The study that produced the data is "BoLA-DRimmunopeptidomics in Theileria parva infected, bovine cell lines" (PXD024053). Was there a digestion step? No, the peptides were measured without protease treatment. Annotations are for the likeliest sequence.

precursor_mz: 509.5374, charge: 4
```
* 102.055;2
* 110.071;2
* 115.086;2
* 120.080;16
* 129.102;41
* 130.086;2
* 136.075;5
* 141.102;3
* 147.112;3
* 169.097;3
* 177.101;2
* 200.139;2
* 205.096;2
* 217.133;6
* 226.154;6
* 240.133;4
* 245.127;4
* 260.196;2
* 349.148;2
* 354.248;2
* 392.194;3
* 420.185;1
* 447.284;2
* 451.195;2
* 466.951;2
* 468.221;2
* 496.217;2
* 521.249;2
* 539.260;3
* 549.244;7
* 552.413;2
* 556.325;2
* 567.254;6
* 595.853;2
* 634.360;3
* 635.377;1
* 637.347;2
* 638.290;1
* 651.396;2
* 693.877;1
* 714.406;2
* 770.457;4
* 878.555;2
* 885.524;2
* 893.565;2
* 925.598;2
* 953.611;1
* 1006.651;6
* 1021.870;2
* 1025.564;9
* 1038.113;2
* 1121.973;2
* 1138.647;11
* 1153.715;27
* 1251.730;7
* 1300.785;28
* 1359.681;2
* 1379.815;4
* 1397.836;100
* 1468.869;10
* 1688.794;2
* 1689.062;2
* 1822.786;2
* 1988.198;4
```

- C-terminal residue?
  Lysine (K)

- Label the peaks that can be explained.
  1397.836 is y11 | 129.102 is y1-H2O | 1300.785 is y10 | 1153.715 is y9 | 120.080 is immonium F | 1468.869 is y12 | 549.244 is b6-H2O | 217.133 is int PF-CO | 567.254 is b6 | 1006.651 is y8 | 245.127 is int PF | 240.133 is int AAP | 770.457 is y13 2+ | 539.260 is a6 | 169.097 is int AP | 141.102 is int AP-CO | 147.112 is y1 | 392.194 is int PFF | 496.217 is b5 | 893.565 is y7 | 110.071 is immonium H | 130.086 is y1-NH3 | 468.221 is a5 | 260.196 is y2 | 205.096 is b2 | 447.284 is y7 2+ | 349.148 is b4 | 177.101 is a2 | 638.290 is b7

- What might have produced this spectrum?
  #1 FGSGFAAPFFIVRHQLLK - very high, 99%